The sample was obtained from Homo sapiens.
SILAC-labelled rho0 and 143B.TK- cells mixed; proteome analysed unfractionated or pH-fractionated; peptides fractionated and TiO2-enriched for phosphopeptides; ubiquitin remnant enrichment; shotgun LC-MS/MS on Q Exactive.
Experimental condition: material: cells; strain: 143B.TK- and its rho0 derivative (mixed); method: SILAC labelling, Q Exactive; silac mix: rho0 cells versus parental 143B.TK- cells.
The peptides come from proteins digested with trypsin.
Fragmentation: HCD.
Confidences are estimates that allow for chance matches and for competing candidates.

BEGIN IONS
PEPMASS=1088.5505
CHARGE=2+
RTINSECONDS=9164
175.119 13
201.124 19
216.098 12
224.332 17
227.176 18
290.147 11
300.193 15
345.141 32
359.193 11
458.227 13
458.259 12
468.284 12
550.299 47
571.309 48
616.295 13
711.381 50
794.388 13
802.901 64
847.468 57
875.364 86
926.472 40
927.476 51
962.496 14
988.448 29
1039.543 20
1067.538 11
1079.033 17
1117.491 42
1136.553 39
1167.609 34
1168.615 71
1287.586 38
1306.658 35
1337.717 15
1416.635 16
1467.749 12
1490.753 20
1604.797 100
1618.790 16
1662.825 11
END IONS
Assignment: LLSQEPSNGISSDPTVFLDR picked at isotope +1
P(correct): 0.90
Runners-up: none
Elemental formula: C94H151N25O34 | Calculated monoisotopic mass: 2174.0855 Da | Share of listed intensity explained: 46% | Cleavages seen: 9 of 19 | Organism: Homo sapiens | Neutral mass: 2175.086 Da (M+1 peak) | Order taken from the database: S3-E5, P6-N8, G9-I10, P14-V16, F17-L18
Annotation: 175.119 [y1], 290.147 [y2], 550.299 [y4], 847.468 [y7], 962.496 [y8], 1136.553 [y10], 1306.658 [y12], 1604.797 [y15], 802.901 [y15++], 227.176 [b2], 571.309 [b5], 1039.543 [b10], 794.388 [y15-NH3++], 201.124 [internal LS], 216.098 [internal SQ], 345.141 [internal SQE], 458.227 [internal LSQE]